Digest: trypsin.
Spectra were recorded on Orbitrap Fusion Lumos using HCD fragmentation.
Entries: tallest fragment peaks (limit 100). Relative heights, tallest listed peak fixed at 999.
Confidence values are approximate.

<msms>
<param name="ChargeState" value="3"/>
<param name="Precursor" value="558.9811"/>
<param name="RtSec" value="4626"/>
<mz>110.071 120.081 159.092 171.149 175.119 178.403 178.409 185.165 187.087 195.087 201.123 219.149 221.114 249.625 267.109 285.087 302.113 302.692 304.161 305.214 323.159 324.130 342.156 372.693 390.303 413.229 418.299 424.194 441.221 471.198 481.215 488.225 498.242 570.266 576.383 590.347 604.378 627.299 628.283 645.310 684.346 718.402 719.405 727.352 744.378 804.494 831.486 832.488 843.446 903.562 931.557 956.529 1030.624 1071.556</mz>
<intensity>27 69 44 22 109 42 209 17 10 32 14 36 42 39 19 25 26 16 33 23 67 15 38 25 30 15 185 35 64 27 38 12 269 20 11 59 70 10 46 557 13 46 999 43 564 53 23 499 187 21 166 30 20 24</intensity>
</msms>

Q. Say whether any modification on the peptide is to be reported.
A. Yes - a TMTpro tag on the N-terminus.

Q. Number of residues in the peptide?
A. Peptide length = 11 residues.

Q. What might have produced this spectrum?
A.
* [TMTpro]-LWDLVVFGHER [confident]

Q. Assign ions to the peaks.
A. 110.071 is Imm-H; 120.081 is Imm-F; 159.092 is Imm-W; 175.119 is y1+; 195.087 is internal GH; 221.114 is y3++; 249.625 is y4++; 267.109 is internal HE; 302.113 is internal WD; 304.161 is y2+; 305.214 is cleaved tag; 323.159 is y5++; 324.130 is internal GHE; 342.156 is internal FGH; 372.693 is y6++; 390.303 is a1+; 418.299 is b1+; 424.194 is y3-NH3+; 441.221 is y3+; 471.198 is internal FGHE; 481.215 is y4-NH3+; 498.242 is y4+; 576.383 is a2+; 604.378 is b2+; 627.299 is y5-H2O+; 628.283 is y5-NH3+; 645.310 is y5+; 719.405 is b3+; 727.352 is y6-NH3+; 744.378 is y6+; 804.494 is a4+; 832.488 is b4+; 843.446 is y7+; 903.562 is a5+; 931.557 is b5+; 956.529 is y8+; 1030.624 is b6+; 1071.556 is y9+

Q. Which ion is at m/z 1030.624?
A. For m/z 1030.624, the assignment is b6+: the first 6 residues (LWDLVV), charge 1+.

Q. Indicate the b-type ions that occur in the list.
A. b1, b2, b3, b4, b5 and b6.

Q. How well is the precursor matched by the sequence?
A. Calculated m/z: 558.9811; error: 0.0 ppm.